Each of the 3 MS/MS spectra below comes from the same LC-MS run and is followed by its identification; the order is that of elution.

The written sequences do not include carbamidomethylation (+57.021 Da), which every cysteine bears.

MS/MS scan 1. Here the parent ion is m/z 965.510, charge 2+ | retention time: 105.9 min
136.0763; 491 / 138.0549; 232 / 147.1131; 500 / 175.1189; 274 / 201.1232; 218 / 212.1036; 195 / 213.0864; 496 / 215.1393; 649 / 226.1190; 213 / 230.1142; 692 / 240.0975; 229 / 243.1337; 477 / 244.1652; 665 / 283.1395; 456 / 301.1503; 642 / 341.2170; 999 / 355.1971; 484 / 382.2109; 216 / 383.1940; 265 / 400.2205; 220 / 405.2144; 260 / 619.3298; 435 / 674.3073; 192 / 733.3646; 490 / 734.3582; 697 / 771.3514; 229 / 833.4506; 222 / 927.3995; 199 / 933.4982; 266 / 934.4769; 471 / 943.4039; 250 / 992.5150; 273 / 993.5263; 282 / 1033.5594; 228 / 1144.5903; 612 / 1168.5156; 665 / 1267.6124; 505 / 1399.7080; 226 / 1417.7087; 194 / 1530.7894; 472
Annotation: 341.2170 int. VLQ, 734.3582 y6, 230.1142 b2, 215.1393 int. EL-CO, 301.1503 b3, 1144.5903 y10-NH3, 147.1131 y1, 213.0864 b2-NH3, 243.1337 int. EL, 1530.7894 y13, 934.4769 y8, 283.1395 b3-H2O, 619.3298 y5, 383.1940 b4-NH3, 1399.7080 y12-H2O, 400.2205 b4, 201.1232 int. VT, 382.2109 b4-H2O, 212.1036 b2-H2O, 1417.7087 y12
ID: QTAVLQQQVTVN[+0.9840]TEELK - 0.98
Molecular formula: C82H140N22O31; Intensity explained: 58%; Cleavages seen: 8 of 16; Organism: Homo sapiens

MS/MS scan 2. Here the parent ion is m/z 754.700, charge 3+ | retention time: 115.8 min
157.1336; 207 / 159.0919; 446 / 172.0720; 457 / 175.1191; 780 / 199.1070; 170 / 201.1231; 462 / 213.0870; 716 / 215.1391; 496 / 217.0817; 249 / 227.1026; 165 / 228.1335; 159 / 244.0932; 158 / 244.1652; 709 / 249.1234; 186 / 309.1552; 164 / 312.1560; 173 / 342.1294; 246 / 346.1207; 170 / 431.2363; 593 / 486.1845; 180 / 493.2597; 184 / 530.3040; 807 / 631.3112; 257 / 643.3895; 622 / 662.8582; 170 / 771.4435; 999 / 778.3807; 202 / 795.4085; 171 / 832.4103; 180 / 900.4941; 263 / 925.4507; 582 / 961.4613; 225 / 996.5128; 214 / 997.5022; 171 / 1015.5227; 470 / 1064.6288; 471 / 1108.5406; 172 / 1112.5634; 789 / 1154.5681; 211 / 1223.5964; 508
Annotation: 771.4435 y8, 530.3040 y5, 1112.5634 y11, 175.1191 y1, 643.3895 y6, 431.2363 y4, 1015.5227 y10, 900.4941 y9, 217.0817 b2, 342.1294 int. PDE, 997.5022 y10-H2O
ID: TDGQLNYQAASPDEGALVNAAR at M+1 - 0.90
Molecular formula: C94H149N29O36; Intensity explained: 41%; Cleavages seen: 9 of 21; Organism: Homo sapiens

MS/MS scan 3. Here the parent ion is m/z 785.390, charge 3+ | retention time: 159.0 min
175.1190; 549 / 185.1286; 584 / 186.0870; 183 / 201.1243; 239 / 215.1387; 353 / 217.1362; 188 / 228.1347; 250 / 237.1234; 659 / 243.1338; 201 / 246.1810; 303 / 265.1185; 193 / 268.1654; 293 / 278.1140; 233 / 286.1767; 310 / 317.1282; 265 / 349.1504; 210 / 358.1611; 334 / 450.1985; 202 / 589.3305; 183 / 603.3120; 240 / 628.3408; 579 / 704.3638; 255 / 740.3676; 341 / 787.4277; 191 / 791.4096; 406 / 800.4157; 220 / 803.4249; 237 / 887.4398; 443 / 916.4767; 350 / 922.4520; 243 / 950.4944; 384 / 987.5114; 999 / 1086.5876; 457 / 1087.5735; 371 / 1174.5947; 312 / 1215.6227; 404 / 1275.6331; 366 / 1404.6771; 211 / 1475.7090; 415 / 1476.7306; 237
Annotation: 185.1286 b2, 887.4398 y7, 1475.7090 y13, 1275.6331 y11, 740.3676 y6, 1174.5947 y10, 286.1767 b3, 246.1810 y2, 268.1654 b3-H2O, 317.1282 int. NAM, 603.3120 y5, 1404.6771 y12, 349.1504 int. YNA, 450.1985 int. TYNA
ID: AITYNAMLAETSTVFHQNDVK at M+1 - 0.90
Molecular formula: C103H161N27O34S; Intensity explained: 34%; Cleavages seen: 10 of 20; Organism: Homo sapiens

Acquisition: Source species: Homo sapiens. The sample: material: colon mucosa biopsy (sigmoid); clinical group: healthy control; method: nanoLC C18, Q Exactive Plus, positive DDA, label-free. For digestion, trypsin was used. Acquired with HCD fragmentation.